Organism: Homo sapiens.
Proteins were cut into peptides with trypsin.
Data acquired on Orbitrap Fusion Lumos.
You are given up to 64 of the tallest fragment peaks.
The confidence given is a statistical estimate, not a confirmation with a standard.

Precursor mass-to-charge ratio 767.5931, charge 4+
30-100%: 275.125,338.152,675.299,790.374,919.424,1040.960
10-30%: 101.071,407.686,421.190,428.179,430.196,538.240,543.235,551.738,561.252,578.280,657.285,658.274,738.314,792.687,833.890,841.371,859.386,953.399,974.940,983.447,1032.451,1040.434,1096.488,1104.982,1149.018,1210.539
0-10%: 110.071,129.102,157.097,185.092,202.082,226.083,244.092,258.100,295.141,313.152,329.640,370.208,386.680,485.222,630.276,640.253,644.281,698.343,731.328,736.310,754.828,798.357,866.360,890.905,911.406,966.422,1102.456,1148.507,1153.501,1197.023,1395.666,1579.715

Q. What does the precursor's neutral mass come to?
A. A neutral mass of 3066.343 Da follows from (m/z − 1.00728) × 4.

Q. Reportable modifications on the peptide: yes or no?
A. Yes. Mods: carbamidomethylation on C24.

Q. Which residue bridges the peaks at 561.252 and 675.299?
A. The spacing comes out at 114.047. That corresponds to asparagine (N), residue mass 114.043.

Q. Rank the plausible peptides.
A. {"HHGTQNPSQDQGNSPSGKGLSSQC(+57.02)SNTEK": "99%"}

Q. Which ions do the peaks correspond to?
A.
immonium Q	101.071
immonium H	110.071
y1-H2O	129.102
internal-PS-CO	157.097
internal-PS	185.092
internal-NS	202.082
internal-QD	244.092
b2	275.125
internal-PSQ-H2O	295.141
internal-PSQ	313.152
b6-NH3++	329.640
b6++	338.152
internal-PSGK	370.208
b7++	386.680
b8-H2O++	421.190
internal-PSQD	428.179
b8++	430.196
b9-H2O++	485.222
b5-H2O	543.235
b10++	551.738
b5	561.252
y5	578.280
b12++	644.281
b6-H2O	657.285
b6-NH3	658.274
b6	675.299
y13++	698.343
b14-NH3++	736.310
y6	738.314
y15++	790.374
y23+++	798.357
y16++	833.890
b8-H2O	841.371
b8	859.386
y7	866.360
y17++	890.905
y18++	919.424
y8	953.399
y19-NH3++	974.940
y19++	983.447
y20-NH3++	1032.451
y9	1040.434
y20++	1040.960
y21-NH3++	1096.488
b10	1102.456
y21++	1104.982
y22++	1148.507
y22++ iso1	1149.018
y10	1153.501
y23++	1197.023
y11	1210.539
y13	1395.666
y15	1579.715

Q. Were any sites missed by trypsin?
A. 1 skipped, after K18.